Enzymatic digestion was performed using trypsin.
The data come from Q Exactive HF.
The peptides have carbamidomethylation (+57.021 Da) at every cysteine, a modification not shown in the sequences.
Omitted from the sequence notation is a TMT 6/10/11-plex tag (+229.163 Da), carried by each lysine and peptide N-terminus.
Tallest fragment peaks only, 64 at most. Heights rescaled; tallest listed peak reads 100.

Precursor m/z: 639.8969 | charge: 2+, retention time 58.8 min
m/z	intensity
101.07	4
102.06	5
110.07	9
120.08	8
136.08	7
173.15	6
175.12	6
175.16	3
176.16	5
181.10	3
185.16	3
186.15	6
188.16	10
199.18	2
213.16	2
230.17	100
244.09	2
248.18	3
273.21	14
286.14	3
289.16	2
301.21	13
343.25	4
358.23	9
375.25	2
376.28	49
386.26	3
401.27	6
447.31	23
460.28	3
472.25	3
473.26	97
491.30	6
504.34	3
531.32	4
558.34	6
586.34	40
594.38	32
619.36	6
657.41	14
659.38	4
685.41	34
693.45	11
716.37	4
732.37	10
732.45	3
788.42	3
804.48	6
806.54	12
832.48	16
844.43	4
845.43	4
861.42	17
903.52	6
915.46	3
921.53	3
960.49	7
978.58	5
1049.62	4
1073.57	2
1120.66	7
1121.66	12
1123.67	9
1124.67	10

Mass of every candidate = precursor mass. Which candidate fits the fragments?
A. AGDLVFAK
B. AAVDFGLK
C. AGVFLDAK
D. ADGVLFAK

A, which is AGDLVFAK. Match counts for b and y ions: 13 for A, 6 for B, 7 for C and 10 for D.

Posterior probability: 0.99
Matched peaks: {"120.08": "immonium F", "185.16": "internal LV-CO", "213.16": "internal LV", "230.17": "whole tag", "273.21": "a1", "286.14": "internal GDL", "301.21": "b1", "358.23": "b2", "376.28": "y1", "447.31": "y2", "473.26": "b3", "558.34": "a4", "586.34": "b4", "594.38": "y3", "657.41": "a5", "685.41": "b5", "693.45": "y4", "804.48": "a6", "806.54": "y5", "832.48": "b6", "903.52": "b7", "978.58": "y7"}